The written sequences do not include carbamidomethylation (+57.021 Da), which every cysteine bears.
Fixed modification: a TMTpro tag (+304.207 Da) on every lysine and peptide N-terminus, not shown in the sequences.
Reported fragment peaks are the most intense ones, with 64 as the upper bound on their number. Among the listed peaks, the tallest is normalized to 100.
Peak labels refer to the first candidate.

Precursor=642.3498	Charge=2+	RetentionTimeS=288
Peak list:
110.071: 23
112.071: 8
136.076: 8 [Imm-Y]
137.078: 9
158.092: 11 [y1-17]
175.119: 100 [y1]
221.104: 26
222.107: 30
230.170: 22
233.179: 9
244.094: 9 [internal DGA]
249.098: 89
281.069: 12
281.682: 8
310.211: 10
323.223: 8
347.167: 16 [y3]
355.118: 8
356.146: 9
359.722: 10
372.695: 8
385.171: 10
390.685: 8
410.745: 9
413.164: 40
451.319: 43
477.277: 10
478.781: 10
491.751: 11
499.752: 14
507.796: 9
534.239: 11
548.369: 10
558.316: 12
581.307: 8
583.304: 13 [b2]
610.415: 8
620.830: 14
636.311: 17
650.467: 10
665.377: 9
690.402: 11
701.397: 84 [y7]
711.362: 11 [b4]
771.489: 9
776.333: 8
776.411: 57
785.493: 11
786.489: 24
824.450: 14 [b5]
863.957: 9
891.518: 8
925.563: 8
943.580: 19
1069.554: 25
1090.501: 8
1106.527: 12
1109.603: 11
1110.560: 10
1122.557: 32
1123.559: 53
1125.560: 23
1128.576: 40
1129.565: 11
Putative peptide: YDGALLGDR
How sure: confident, 98%
Mass error: +0.7 ppm
From protein: Eukaryotic translation initiation factor 4H (EIF4H, Q15056)
Protein positions: 101-109
Peptide ends: one end was not made by the enzyme
Residues whose order the peaks leave open: Y1-D2, G3-A4, G7-D8

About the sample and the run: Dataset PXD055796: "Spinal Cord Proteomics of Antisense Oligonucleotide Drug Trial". Sample: Homo sapiens. Experimental condition: run type: fraction series; material: spinal cord tissue; extract: high-pH reversed-phase peptide fraction; fraction: 62. Protease for the digest: trypsin. How were the spectra acquired? On Orbitrap Astral, using HCD.